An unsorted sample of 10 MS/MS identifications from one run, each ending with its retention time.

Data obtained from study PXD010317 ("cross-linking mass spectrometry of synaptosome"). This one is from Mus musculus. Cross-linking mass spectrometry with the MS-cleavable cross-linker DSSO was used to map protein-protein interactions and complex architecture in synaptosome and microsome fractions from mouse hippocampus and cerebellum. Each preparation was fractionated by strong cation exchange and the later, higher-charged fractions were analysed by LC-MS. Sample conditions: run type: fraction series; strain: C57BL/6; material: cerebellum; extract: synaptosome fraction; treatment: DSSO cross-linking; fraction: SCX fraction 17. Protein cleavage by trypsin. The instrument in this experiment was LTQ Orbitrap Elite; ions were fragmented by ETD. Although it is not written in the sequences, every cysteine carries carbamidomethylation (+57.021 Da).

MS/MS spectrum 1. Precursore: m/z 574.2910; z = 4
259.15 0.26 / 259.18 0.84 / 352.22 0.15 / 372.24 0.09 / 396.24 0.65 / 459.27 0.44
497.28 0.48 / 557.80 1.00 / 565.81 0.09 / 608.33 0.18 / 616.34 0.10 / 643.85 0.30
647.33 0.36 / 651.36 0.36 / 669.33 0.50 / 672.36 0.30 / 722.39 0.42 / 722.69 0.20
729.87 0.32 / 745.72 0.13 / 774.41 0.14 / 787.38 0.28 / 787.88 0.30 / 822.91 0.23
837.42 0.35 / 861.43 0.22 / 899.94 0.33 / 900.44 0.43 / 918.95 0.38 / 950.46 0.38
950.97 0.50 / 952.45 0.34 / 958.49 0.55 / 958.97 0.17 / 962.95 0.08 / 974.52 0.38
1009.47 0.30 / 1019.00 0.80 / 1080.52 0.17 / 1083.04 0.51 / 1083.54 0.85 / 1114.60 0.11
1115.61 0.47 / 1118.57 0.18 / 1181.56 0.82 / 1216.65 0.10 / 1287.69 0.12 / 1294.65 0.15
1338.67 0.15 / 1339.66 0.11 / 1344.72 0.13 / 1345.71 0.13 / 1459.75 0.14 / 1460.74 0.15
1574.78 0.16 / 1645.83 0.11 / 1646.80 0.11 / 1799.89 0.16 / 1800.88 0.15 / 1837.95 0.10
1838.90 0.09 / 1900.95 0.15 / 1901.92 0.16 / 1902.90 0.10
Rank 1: LQHTGPADDGATRSPSIDSIQK
Conf.: firm
Runners-up: -
Explained peaks:
- z2, 259.15
- c2, 259.18
- z3, 372.24
- c3, 396.24
- z4, 459.27
- c4, 497.28
- z10²⁺, 557.80
- z11²⁺, 608.33
- z12²⁺, 643.85
- c6, 651.36
- c13²⁺, 669.33
- z13²⁺, 672.36
- c7, 722.39
- z14²⁺, 729.87
- z7, 774.41
- z15²⁺, 787.38
- z15²⁺ M+1, 787.88
- z16²⁺, 822.91
- c8, 837.42
- c17²⁺, 861.43
- z18²⁺, 899.94
- z18²⁺ M+1, 900.44
- c18²⁺, 918.95
- z19²⁺, 950.46
- z19²⁺ M+1, 950.97
- c9, 952.45
- z9, 958.49
- y9, 974.52
- c10, 1009.47
- c20²⁺, 1019.00
- c11, 1080.52
- c21²⁺, 1083.04
- c21²⁺ M+1, 1083.54
- z10, 1114.60
- z10+H, 1115.61
- c12, 1181.56
- z11+H, 1216.65
- z12+H, 1287.69
- z13+H, 1344.72
Recorded at 46.9 min

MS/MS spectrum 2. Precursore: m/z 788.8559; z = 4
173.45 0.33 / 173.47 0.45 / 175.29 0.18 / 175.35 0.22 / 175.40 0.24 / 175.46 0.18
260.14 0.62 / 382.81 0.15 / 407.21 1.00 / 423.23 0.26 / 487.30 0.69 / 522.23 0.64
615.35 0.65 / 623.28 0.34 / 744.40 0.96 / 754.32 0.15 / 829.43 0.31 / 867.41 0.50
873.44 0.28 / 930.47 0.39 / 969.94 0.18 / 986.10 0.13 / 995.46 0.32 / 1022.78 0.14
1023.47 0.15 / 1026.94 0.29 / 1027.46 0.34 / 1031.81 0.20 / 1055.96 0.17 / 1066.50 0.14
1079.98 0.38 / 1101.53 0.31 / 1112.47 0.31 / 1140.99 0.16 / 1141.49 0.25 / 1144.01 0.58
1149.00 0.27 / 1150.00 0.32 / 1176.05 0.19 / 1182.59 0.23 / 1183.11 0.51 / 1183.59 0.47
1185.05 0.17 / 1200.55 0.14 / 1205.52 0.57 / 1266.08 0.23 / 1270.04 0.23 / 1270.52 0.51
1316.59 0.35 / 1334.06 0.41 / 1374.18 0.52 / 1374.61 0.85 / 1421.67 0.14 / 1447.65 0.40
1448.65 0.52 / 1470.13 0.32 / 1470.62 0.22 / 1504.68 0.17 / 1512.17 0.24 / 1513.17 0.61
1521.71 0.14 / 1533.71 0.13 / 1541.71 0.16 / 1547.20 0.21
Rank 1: VVDRQEEGNGDSGGSFQNGHAQLMTDFEK
Conf.: firm
Runners-up: -
Explained peaks:
- z2, 260.14
- z3, 407.21
- y3, 423.23
- c4, 487.30
- z4, 522.23
- c5, 615.35
- z5, 623.28
- c6, 744.40
- z6, 754.32
- z7, 867.41
- c7, 873.44
- c8, 930.47
- z8, 995.46
- z19²⁺, 1026.94
- z9, 1066.50
- c21²⁺, 1079.98
- c10, 1101.53
- z21²⁺, 1112.47
- z22²⁺, 1140.99
- z22²⁺ M+1, 1141.49
- c22²⁺, 1144.01
- c23²⁺, 1200.55
- z23²⁺, 1205.52
- c24²⁺, 1266.08
- z24²⁺, 1270.04
- c25²⁺, 1316.59
- z25²⁺, 1334.06
- z12, 1374.61
- c27²⁺, 1447.65
- c15, 1504.68
- c28²⁺, 1512.17
Recorded at 78.3 min

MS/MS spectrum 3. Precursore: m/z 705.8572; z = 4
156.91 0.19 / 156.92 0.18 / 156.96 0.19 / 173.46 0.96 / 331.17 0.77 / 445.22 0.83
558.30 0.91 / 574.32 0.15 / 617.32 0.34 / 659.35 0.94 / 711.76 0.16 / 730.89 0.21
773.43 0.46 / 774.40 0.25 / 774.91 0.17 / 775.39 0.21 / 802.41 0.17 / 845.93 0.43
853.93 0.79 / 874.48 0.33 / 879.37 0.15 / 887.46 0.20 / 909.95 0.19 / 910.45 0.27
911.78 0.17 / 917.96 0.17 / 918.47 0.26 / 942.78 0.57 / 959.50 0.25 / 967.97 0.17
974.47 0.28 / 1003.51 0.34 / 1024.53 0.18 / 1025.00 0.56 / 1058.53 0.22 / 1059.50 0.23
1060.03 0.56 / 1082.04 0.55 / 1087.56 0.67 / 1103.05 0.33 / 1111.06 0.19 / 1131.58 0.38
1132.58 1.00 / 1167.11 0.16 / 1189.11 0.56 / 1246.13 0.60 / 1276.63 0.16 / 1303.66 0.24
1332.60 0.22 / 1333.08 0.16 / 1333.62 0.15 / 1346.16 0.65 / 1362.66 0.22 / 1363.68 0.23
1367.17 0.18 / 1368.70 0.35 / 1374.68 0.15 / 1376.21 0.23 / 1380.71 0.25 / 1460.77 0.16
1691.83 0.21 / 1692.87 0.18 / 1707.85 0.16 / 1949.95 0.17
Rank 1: AQEALSRTEQSGSELSSRLDTLNAEK
Conf.: firm
Runners-up: -
Explained peaks:
- z3, 331.17
- z4, 445.22
- z5, 558.30
- y5, 574.32
- c6, 617.32
- z6, 659.35
- c7, 773.43
- z7+H, 775.39
- z15²⁺, 802.41
- z16²⁺, 845.93
- c8, 874.48
- z8, 887.46
- z17²⁺, 909.95
- z17²⁺ M+1, 910.45
- z25³⁺, 911.78
- c18²⁺, 967.97
- z18²⁺, 974.47
- c9, 1003.51
- c19²⁺, 1024.53
- z19²⁺, 1025.00
- c20²⁺, 1082.04
- z20²⁺, 1103.05
- c10, 1131.58
- c21²⁺, 1132.58
- c22²⁺, 1189.11
- c23²⁺, 1246.13
- c25²⁺, 1346.16
- c13, 1362.66
- z25²⁺, 1367.17
- z13+H, 1460.77
- c16, 1691.83
Recorded at 81.8 min

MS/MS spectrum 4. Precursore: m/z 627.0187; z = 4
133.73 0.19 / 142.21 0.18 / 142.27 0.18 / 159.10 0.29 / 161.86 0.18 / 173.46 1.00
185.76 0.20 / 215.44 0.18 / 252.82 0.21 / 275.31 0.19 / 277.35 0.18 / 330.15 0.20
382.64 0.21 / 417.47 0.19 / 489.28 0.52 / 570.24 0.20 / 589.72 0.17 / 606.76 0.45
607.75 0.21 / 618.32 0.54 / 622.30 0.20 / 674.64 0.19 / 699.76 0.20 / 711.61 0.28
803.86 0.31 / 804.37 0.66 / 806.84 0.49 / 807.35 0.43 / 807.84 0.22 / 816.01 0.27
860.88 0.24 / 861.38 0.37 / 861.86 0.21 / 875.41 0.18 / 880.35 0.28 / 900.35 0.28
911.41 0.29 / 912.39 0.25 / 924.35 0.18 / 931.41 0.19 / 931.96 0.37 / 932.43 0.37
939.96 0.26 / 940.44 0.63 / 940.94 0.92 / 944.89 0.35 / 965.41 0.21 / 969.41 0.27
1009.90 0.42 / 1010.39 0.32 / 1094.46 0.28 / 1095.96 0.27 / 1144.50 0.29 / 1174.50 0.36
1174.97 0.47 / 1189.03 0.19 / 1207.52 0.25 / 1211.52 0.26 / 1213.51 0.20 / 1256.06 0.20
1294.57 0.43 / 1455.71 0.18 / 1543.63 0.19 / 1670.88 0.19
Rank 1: DSLREEGCVGSSSPQNTDHNCR
Conf.: firm
Runners-up: -
Explained peaks:
- z1, 159.10
- c4, 489.28
- z4, 570.24
- z10²⁺, 606.76
- c5, 618.32
- c15²⁺, 803.86
- c7, 804.37
- c16²⁺, 860.88
- c16²⁺ M+1, 861.38
- z16²⁺, 880.35
- z7, 900.35
- c17²⁺, 911.41
- z17²⁺, 944.89
- c20²⁺, 1094.46
- c21²⁺, 1174.50
- c11, 1207.52
- z10+H, 1213.51
- c12, 1294.57
Recorded at 29.3 min

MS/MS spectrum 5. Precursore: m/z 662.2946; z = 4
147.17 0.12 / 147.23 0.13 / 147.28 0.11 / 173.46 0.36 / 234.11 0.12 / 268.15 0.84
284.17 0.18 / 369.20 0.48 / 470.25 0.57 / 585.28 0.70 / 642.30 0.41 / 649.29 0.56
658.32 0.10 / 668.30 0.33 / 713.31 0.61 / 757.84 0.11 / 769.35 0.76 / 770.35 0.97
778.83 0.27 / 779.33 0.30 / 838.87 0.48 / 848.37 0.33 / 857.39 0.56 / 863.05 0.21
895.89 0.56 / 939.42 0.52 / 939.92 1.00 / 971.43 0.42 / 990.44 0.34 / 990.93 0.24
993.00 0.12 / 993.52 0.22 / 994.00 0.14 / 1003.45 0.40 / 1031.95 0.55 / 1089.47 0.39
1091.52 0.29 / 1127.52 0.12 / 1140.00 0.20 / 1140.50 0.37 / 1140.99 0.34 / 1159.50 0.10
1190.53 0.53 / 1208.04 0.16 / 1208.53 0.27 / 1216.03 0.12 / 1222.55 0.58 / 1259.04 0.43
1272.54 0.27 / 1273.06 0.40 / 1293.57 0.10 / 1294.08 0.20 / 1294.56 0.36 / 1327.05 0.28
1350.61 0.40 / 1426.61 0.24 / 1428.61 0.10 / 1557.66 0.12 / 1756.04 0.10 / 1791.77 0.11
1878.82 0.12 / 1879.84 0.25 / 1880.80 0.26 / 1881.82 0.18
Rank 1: SEYDRTQPPMQYYNSQGDTTHK
Conf.: firm
Runners-up: -
Explained peaks:
- c2, 234.11
- z2, 268.15
- y2, 284.17
- z3, 369.20
- z4, 470.25
- z5, 585.28
- z6, 642.30
- z11²⁺, 649.29
- y6, 658.32
- c5, 668.30
- z12²⁺, 713.31
- c6, 769.35
- z7, 770.35
- z13²⁺, 778.83
- z13²⁺ M+1, 779.33
- c13²⁺, 838.87
- z21³⁺, 848.37
- z8, 857.39
- c14²⁺, 895.89
- c15²⁺, 939.42
- z16²⁺, 939.92
- z9, 971.43
- z17²⁺, 990.44
- c16²⁺, 1003.45
- c17²⁺, 1031.95
- c18²⁺, 1089.47
- c9, 1091.52
- c19²⁺, 1140.00
- c19²⁺ M+1, 1140.50
- c20²⁺, 1190.53
- c10, 1222.55
- c21²⁺, 1259.04
- c11, 1350.61
- z16, 1878.82
Recorded at 52.6 min

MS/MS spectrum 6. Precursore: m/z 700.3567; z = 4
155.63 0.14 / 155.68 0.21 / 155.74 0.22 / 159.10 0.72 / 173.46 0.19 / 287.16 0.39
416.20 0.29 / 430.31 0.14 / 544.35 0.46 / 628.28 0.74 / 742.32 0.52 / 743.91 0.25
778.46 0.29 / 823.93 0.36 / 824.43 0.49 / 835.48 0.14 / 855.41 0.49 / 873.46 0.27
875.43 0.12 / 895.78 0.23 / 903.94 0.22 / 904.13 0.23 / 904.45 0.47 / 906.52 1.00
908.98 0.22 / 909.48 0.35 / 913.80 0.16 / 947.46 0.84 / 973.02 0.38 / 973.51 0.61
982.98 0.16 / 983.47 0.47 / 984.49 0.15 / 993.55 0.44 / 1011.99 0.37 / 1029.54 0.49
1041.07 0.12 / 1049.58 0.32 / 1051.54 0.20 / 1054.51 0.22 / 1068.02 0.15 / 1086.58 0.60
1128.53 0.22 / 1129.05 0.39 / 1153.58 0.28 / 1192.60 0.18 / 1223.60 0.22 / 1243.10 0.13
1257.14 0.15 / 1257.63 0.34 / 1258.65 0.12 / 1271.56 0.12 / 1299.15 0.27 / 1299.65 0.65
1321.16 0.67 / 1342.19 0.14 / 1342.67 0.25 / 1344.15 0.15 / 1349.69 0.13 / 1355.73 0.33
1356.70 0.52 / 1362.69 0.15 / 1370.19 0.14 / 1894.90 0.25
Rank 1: VSLINHPGASGLSHVCVAQLNDPEQR
Conf.: firm
Runners-up: -
Explained peaks:
- z1, 159.10
- z2, 287.16
- z3, 416.20
- c4, 430.31
- c5, 544.35
- z5, 628.28
- z6, 742.32
- c15²⁺, 743.91
- c7, 778.46
- c16²⁺, 823.93
- c16²⁺ M+1, 824.43
- c8, 835.48
- z7, 855.41
- c17²⁺, 873.46
- z15²⁺, 875.43
- z16²⁺, 903.94
- c9, 906.52
- c18²⁺, 908.98
- c18²⁺ M+1, 909.48
- z17²⁺, 947.46
- c19²⁺, 973.02
- z18²⁺, 982.98
- z8, 983.47
- c10, 993.55
- c20²⁺, 1029.54
- z9, 1054.51
- c21²⁺, 1086.58
- z21²⁺, 1128.53
- z10, 1153.58
- c24²⁺, 1257.14
- c25²⁺, 1321.16
- z17+H, 1894.90
Recorded at 82.4 min

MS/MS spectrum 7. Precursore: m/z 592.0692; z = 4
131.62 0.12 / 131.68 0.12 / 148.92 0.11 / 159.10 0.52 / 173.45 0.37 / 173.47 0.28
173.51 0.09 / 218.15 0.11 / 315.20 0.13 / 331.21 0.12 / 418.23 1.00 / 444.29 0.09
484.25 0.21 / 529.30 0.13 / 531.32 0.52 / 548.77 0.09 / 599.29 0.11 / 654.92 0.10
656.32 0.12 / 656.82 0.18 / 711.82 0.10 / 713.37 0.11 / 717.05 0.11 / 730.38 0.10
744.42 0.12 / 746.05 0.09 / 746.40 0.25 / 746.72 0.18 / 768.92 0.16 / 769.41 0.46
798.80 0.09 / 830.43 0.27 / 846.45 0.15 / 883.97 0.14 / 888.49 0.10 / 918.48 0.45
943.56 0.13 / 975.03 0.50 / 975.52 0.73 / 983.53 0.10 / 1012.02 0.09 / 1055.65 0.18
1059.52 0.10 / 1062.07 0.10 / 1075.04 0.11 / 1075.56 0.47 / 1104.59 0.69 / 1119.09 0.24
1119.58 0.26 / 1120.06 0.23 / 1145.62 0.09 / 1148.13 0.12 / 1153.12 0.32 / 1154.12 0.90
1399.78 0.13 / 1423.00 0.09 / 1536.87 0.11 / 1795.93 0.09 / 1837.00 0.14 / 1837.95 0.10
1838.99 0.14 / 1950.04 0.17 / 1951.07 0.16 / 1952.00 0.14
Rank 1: LSAELLLGQLNTEHTEADVRR
Conf.: firm
Runners-up: -
Explained peaks:
- z1, 159.10
- c2, 218.15
- z2, 315.20
- c4, 418.23
- z8²⁺, 484.25
- z4, 529.30
- c5, 531.32
- z9²⁺, 548.77
- z10²⁺, 599.29
- z11²⁺, 656.32
- z11²⁺ M+1, 656.82
- z19³⁺, 717.05
- z20³⁺, 746.05
- c14²⁺, 768.92
- z7, 830.43
- y7, 846.45
- c16²⁺, 883.97
- z16²⁺, 918.48
- z17²⁺, 975.03
- z17²⁺ M+1, 975.52
- c10, 1055.65
- c20²⁺, 1104.59
- c13, 1399.78
- c14, 1536.87
- c17, 1837.95
- z17+H, 1950.04
Recorded at 105.2 min

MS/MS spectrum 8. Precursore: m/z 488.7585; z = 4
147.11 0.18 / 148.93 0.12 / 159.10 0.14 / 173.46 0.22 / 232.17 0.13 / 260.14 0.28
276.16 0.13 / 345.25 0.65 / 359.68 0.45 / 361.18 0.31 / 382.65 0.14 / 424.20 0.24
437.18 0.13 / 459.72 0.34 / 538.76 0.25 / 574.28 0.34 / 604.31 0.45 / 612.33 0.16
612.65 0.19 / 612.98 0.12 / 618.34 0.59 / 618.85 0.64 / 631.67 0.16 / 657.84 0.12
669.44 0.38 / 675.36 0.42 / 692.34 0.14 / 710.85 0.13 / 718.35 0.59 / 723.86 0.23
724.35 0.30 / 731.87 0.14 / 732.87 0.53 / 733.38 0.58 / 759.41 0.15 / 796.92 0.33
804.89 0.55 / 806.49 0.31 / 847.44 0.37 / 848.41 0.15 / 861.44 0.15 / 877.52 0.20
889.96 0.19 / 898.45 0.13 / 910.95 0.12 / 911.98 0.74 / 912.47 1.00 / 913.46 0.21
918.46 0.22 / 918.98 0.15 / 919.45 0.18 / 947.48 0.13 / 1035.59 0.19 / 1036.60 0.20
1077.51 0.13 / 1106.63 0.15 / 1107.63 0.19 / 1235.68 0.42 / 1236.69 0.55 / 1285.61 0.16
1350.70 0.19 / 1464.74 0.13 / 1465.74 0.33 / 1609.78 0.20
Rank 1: TLLQPVHATGAENDKTEK
Conf.: firm
Runners-up: -
Explained peaks:
- y1, 147.11
- c2, 232.17
- z2, 260.14
- y2, 276.16
- c3, 345.25
- z6²⁺, 359.68
- z3, 361.18
- z7²⁺, 424.20
- z8²⁺, 459.72
- z10²⁺, 538.76
- z11²⁺, 574.28
- z5, 604.31
- z17³⁺, 612.33
- c12²⁺, 618.34
- c12²⁺ M+1, 618.85
- c6, 669.44
- c13²⁺, 675.36
- z13²⁺, 692.34
- z6, 718.35
- c14²⁺, 732.87
- c14²⁺ M+1, 733.38
- c15²⁺, 796.92
- z15²⁺, 804.89
- c7, 806.49
- c16²⁺, 847.44
- z16²⁺, 861.44
- c8, 877.52
- c17²⁺, 911.98
- c10, 1035.59
- c10 M+1, 1036.60
- z10+H, 1077.51
- c11, 1106.63
- c11 M+1, 1107.63
- c12, 1235.68
- c12 M+1, 1236.69
- z12+H, 1285.61
- c14, 1464.74
- z15+H, 1609.78
Recorded at 42.6 min

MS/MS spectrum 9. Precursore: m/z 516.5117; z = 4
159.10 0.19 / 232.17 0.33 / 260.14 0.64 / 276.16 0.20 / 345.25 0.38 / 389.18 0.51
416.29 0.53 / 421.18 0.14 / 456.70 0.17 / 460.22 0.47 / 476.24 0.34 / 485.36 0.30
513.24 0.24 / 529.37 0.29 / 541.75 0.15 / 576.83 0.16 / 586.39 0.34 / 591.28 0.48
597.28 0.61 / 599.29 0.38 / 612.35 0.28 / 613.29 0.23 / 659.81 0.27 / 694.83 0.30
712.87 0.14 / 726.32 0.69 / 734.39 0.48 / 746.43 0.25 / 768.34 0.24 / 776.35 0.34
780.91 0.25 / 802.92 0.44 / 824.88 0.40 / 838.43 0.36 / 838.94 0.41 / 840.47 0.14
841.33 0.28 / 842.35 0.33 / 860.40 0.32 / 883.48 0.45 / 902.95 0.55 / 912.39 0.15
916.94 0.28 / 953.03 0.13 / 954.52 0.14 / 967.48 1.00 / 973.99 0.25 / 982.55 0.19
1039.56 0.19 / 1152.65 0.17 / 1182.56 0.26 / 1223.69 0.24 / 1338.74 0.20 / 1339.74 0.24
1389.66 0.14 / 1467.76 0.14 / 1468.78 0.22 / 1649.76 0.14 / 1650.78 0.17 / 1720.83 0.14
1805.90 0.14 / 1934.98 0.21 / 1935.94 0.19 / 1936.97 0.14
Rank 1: TLLALGCHVGIADEHAEEK
Conf.: firm
Runners-up: -
Explained peaks:
- c2, 232.17
- z2, 260.14
- y2, 276.16
- c3, 345.25
- z3, 389.18
- c4, 416.29
- z7²⁺, 421.18
- z8²⁺, 456.70
- z4, 460.22
- y4, 476.24
- z9²⁺, 513.24
- c5, 529.37
- z10²⁺, 541.75
- c11²⁺, 576.83
- c6, 586.39
- z11²⁺, 591.28
- z5, 597.28
- c12²⁺, 612.35
- z12²⁺, 659.81
- z6, 726.32
- c14²⁺, 734.39
- c7, 746.43
- z14²⁺, 768.34
- c15²⁺, 802.92
- z15²⁺, 824.88
- c16²⁺, 838.43
- c16²⁺ M+1, 838.94
- z7+H, 842.35
- z16²⁺, 860.40
- c8, 883.48
- c17²⁺, 902.95
- z8, 912.39
- z17²⁺, 916.94
- c18²⁺, 967.48
- c9, 982.55
- c10, 1039.56
- c11, 1152.65
- z11+H, 1182.56
- c12, 1223.69
- c13, 1338.74
- c13 M+1, 1339.74
- c14, 1467.76
- z15+H, 1649.76
Recorded at 81.3 min

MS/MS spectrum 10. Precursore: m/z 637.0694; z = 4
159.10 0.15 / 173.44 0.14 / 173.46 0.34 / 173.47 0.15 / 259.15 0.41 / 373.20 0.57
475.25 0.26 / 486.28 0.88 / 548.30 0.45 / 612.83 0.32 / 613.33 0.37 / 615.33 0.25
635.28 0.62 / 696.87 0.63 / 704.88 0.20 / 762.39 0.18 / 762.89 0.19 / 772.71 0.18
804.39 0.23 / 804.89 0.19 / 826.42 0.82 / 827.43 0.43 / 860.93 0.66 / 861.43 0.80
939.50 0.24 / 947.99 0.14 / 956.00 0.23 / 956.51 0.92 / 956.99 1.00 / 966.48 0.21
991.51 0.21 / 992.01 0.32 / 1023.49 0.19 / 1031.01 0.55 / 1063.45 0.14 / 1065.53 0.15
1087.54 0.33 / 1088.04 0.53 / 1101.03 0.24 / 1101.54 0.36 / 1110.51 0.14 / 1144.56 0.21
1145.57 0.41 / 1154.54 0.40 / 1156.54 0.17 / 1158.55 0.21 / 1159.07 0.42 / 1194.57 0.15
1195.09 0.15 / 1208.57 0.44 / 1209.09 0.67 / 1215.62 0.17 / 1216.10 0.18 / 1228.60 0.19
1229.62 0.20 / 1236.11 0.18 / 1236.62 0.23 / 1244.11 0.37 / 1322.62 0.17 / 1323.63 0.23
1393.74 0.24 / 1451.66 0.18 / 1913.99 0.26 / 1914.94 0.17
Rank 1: TIDAGCKPYMAPERINPELNQK
Conf.: firm
Runners-up: -
Explained peaks:
- z2, 259.15
- z3, 373.20
- c5, 475.25
- z4, 486.28
- z9²⁺, 548.30
- z10²⁺, 612.83
- z10²⁺ M+1, 613.33
- z5, 615.33
- c6, 635.28
- z12²⁺, 696.87
- z13²⁺, 762.39
- z13²⁺ M+1, 762.89
- c14²⁺, 804.39
- z7, 826.42
- z7+H, 827.43
- c15²⁺, 860.93
- c15²⁺ M+1, 861.43
- z8, 939.50
- z16²⁺, 956.51
- c17²⁺, 966.48
- c9, 1023.49
- c18²⁺, 1031.01
- c19²⁺, 1087.54
- c19²⁺ M+1, 1088.04
- c20²⁺, 1144.56
- c10, 1154.54
- c12, 1322.62
- c12 M+1, 1323.63
- z12+H, 1393.74
- c13, 1451.66
Recorded at 68.9 min